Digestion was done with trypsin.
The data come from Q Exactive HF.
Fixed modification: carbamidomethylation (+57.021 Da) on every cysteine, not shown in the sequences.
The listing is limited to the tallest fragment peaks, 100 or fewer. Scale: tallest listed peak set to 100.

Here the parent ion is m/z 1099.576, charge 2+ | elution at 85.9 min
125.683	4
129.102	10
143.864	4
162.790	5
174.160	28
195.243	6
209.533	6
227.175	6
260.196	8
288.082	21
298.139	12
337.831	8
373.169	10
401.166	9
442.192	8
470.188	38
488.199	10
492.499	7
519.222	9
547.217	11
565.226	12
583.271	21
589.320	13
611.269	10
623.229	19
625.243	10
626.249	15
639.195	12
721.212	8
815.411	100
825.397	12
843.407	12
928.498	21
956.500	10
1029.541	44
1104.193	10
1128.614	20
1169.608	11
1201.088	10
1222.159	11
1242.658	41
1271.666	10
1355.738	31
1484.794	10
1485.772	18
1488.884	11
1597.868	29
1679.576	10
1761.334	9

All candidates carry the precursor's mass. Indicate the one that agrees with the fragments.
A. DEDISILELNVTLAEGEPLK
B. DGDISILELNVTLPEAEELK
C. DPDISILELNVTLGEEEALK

B
b and y ions matched to peaks: 1 for A, 16 for B and 2 for C.

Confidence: confident
Ion assignments: y7 at 815.41, y9 at 1029.54, y11 at 1242.66, b5-H2O at 470.19, y12 at 1355.74, y14 at 1597.87, y8 at 928.50, b6-H2O at 583.27, b3 at 288.08, y10 at 1128.61, y5 at 589.32, b8 at 843.41, b8-H2O at 825.40, int(PEA) at 298.14, b11 at 1169.61, b9 at 956.50, a4 at 373.17, b5 at 488.20, y1-H2O at 129.10, y13 at 1484.79, b4 at 401.17, y2 at 260.20, int(IL) at 227.18